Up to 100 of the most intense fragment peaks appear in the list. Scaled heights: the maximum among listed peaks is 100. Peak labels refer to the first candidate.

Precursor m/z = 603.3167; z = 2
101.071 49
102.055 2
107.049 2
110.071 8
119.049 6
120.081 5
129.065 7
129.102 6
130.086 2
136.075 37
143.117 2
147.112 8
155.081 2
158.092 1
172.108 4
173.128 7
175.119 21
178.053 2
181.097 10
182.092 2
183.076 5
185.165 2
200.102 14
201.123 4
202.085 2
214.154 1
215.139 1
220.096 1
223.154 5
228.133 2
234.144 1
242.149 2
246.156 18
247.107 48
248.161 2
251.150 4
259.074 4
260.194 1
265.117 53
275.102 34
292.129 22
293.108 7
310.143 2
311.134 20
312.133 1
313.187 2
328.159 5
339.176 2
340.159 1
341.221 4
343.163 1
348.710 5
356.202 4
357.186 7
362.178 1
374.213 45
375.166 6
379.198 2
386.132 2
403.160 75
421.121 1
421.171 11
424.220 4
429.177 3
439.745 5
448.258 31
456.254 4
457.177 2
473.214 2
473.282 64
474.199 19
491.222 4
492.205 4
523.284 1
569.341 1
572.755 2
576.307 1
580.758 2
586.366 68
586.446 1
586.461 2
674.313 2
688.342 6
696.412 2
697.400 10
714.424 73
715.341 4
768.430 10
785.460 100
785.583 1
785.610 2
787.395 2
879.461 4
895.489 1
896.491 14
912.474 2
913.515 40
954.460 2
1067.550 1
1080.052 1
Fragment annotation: 175.119: y1, 246.156: y2, 374.213: y3, 473.282: y4, 586.366: y5, 714.424: y6, 785.460: y7, 913.515: y8, 421.171: b3, 492.205: b4, 158.092: y1-NH3, 356.202: y3-H2O, 357.186: y3-NH3, 456.254: y4-NH3, 569.341: y5-NH3, 697.400: y6-NH3, 768.430: y7-NH3, 896.491: y8-NH3, 275.102: b2-H2O, 403.160: b3-H2O, 474.199: b4-H2O, 715.341: b6-H2O, 102.055: a1, 265.117: a2, 172.108: int. QA-CO, 200.102: int. QA, 214.154: int. QL-CO, 228.133: int. VQ, 242.149: int. QL, 292.129: int. YQ, 313.187: int. AQL, 328.159: int. QAQ, 491.222: int. YQAQ, 101.071: immonium Q, 136.075: immonium Y
Candidate sequences:
1. EYQAQLVQAR (prob. 0.99)
Calculated monoisotopic mass: 1204.6200 Da
Matched intensity: 74%
Cleavages seen: 8 of 9
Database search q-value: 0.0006
Protein: J domain-containing protein (dnajc13, Q54LZ3)
Location: 2292-2301
Stretches of unproven order: E1-Y2

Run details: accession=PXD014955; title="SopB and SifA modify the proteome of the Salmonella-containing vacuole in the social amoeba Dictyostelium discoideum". Organisms in this study: Dictyostelium discoideum and Salmonella enterica subsp. enterica serovar Typhimurium str. 14028S. Conditions of this sample: fraction: gel slice 1. enzyme=trypsin. Acquisition: HCD on Q Exactive.